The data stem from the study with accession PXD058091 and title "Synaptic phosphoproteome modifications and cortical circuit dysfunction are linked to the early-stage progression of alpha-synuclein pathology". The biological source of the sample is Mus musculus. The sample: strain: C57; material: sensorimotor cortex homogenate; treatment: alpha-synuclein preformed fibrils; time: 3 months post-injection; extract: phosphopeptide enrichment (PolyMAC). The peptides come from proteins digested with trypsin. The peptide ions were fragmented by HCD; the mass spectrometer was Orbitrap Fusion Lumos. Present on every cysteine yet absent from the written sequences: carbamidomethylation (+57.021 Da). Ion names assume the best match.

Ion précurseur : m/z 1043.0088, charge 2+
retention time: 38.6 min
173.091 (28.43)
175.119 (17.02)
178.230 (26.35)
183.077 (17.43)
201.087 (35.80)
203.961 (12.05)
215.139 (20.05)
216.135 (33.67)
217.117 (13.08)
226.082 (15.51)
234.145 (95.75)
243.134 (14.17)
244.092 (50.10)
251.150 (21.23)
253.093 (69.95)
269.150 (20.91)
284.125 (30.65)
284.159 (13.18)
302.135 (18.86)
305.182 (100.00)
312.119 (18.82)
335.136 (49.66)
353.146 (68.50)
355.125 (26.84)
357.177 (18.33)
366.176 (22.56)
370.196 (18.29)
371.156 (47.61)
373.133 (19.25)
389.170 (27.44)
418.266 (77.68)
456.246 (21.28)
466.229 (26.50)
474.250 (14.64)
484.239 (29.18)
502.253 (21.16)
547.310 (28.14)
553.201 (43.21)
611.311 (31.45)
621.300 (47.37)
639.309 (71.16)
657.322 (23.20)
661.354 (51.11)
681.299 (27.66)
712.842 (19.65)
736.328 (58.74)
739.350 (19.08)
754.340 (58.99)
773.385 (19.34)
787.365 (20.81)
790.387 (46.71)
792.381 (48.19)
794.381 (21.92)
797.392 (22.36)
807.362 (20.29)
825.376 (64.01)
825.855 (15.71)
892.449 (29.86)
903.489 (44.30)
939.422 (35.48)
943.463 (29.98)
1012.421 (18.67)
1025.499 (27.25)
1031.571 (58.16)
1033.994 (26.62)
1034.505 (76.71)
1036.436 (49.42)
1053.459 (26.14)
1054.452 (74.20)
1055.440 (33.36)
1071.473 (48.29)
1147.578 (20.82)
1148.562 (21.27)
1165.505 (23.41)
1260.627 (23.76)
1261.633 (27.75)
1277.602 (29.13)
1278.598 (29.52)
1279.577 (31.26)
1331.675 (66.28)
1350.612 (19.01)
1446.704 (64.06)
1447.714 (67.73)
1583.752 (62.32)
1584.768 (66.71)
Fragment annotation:
* 234.145 = y2 +SK
* 305.182 = y3 +A
* 418.266 = y4 +L
* 547.310 = y5 +E
* 661.354 = y6 +N
* 790.387 = y7 +E
* 903.489 = y8 +L
* 1031.571 = y9 +K
* 1260.627 = y11 +ND
* 1331.675 = y12 +A
* 1446.704 = y13 +D
* 1583.752 = y14 +H
* 792.381 = y14^2
* 892.449 = y16^2 +SL
* 201.087 = b2 +EA
* 302.135 = b3 +T
* 389.170 = b4 +S
* 502.253 = b5 +L
* 639.309 = b6 +H
* 754.340 = b7 +D
* 825.376 = b8 +A
* 939.422 = b9 +N
* 1054.452 = b10 +D
* 712.842 = b13^2 +KLE
* 216.135 = y2-18
* 217.117 = y2-17
* 183.077 = b2-18
* 284.125 = b3-18
* 371.156 = b4-18
* 484.239 = b5-18
* 621.300 = b6-18
* 736.328 = b7-18
* 807.362 = b8-18
* 1036.436 = b10-18
* 1165.505 = b11-17
* 1277.602 = b12-18
* 1278.598 = b12-17
* 825.855 = b15-17^2
* 173.091 = a2
* 611.311 = a6
* 1033.994 = parent-18^2
* 1034.505 = parent-17^2
* 215.139 = int. LE-28
* 226.082 = int. EN-18
* 243.134 = int. LE
* 244.092 = int. EN
* 251.150 = int. LH
* 253.093 = int. HD
* 355.125 = int. ENE-18
* 357.177 = int. LEN
* 366.176 = int. LHD
* 373.133 = int. ENE
* 1261.633 = y11 13C
* 1447.714 = y13 13C
* 1584.768 = y14 13C
Matches: {"EATSLHDANDKLENELASK": "99%"}
Modified residues: none
Chemical formula: C86H141N25O35
Monoisotopic mass: 2084.0022 Da
Matched intensity: 74%
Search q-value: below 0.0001
From protein: Liprin-alpha-3 (Ppfia3, P60469)
Protein positions: 318-336
Species: Mus musculus
Order not shown by the fragments: E1-A2, S18-K19